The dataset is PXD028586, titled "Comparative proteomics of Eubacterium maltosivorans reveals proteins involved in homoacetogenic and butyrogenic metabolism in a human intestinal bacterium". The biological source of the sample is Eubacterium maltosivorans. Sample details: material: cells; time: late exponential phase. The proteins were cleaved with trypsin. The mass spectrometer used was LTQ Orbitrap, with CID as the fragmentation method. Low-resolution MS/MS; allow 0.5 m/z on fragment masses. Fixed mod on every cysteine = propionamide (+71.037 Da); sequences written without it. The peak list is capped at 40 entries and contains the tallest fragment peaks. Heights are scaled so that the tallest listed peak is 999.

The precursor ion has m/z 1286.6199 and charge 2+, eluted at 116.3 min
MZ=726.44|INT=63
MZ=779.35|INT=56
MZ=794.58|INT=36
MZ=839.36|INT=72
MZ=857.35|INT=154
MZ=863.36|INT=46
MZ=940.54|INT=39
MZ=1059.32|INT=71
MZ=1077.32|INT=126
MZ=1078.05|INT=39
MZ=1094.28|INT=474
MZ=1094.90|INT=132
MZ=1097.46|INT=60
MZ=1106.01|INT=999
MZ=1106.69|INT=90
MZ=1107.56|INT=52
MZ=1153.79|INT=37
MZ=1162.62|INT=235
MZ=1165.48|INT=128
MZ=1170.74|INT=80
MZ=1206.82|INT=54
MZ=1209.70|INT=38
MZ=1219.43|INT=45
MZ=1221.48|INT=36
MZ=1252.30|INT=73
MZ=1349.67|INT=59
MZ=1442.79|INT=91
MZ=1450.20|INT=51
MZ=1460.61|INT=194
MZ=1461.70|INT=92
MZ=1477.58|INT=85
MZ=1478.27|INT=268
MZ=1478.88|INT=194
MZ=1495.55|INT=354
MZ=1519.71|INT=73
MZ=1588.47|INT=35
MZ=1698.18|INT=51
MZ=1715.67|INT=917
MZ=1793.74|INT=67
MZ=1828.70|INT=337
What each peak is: 779.35 -> y6; 1094.28 -> y9; 1165.48 -> y10; 1252.30 -> y11; 1495.55 -> y13; 1715.67 -> y15; 1828.70 -> y16; 1106.01 -> y20²⁺; 1162.62 -> y21²⁺; 857.35 -> b8; 1478.88 -> b14; 1793.74 -> b17; 1477.58 -> y13-H2O; 726.44 -> b7-H2O; 839.36 -> b8-H2O; 1059.32 -> b10-H2O; 1460.61 -> b14-H2O; 1077.32 -> b10 or y9-NH3; 1461.70 -> b14-H2O iso1
Candidate: TFLPDGLIGYNESAPAFEYNPEK - good, 90%
PTMs: none
Elemental formula: C119H170N26O38
Monoisotopic mass: 2571.2169 Da
Error: +3.2 ppm
Share of listed intensity explained: 77%
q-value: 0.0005
Observed mass: 2571.225 Da